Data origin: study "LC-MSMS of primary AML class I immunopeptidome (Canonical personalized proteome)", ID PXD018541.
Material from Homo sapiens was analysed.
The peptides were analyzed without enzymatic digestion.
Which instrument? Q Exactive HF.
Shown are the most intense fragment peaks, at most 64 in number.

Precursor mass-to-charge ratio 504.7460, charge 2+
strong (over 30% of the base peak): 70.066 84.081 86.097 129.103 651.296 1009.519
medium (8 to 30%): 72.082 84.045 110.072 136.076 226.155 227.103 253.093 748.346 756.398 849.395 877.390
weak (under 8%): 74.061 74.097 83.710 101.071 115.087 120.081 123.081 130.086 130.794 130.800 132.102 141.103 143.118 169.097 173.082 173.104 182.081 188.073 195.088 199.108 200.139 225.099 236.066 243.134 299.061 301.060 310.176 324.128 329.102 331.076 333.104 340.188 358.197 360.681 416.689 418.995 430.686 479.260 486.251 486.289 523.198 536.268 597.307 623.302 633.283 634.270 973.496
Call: DHARGNPEL
Confidence: 99%
Modifications: none
Elemental formula: C41H65N15O15
Calculated monoisotopic mass: 1007.4785 Da
Precursor error: -1.0 ppm
Matched intensity: 41%
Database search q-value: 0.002
Protein: Hydroxyacylglutathione hydrolase-like protein (HAGHL, Q6PII5)
Residues: 58-66
Species: Homo sapiens
Residues the ladder does not order: D1-H2, R4-N6
What each peak is: 132.102 y1 | 358.197 y3 | 756.398 y7 | 253.093 b2 | 324.128 b3 | 651.296 b6 | 748.346 b7 | 877.390 b8 | 243.134 y2-H2O | 340.188 y3-H2O | 633.283 b6-H2O | 634.270 b6-NH3 | 430.686 b8-NH3²⁺ | 225.099 a2 | 623.302 a6 | 849.395 a8 | 70.066 imm P | 84.045 imm E-H2O | 86.097 imm L/I | 110.072 imm H